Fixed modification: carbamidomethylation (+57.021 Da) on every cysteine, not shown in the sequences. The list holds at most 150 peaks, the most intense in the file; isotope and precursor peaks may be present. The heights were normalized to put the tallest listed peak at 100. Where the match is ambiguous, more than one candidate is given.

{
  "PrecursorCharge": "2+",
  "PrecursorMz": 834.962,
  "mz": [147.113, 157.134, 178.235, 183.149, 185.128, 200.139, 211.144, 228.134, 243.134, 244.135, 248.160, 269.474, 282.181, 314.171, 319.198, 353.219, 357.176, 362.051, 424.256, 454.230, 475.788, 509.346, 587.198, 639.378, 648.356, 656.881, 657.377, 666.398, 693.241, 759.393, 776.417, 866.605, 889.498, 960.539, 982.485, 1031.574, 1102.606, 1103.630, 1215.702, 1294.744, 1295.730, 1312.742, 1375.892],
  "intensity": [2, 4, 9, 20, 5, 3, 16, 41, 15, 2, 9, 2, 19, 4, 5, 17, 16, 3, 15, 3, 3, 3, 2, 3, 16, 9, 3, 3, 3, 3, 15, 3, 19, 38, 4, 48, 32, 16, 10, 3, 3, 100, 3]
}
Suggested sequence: (+43.01)-ALEPLAAALQSELATK
Chance of being right: 0.85
Formula: C73H125N19O25; Calculated monoisotopic mass: 1667.9094 Da; Share of listed intensity explained: 89%; Species: Trichoplusia ni; Measured neutral mass: 1667.909 Da
Fragment matches: 1312.742 y13, 1031.574 y10, 228.134 b2, 960.539 y9, 1102.606 y11, 183.149 internal-PL-CO, 282.181 internal-PLA, 889.498 y8, 353.219 internal-PLAA, 357.176 b3, 648.356 y6, 211.144 internal-PL, 243.134 internal-LE, 776.417 y7, 424.256 internal-PLAAA, 1215.702 y12, 248.160 y2, 656.881 y13^2, 319.198 y3, 185.128 internal-LA, 157.134 internal-LA-CO, 314.171 internal-ELA, 759.393 y7-NH3, 200.139 a2, 1294.744 y13-H2O, 1295.730 y13-NH3, 454.230 b4, 244.135 internal-LE iso1, 147.113 y1

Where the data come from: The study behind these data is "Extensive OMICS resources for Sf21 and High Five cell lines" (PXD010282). The study covers Spodoptera frugiperda and Trichoplusia ni. Recorded for this sample: strain: High Five; material: cells; extract: tryptic peptides, high pH reversed-phase prefractionated; method: MaxQuant Andromeda peak list, HCD FTMS. Proteins were digested with trypsin. Multiply charged fragments may be listed at their singly charged m/z, since the data were charge-deconvoluted.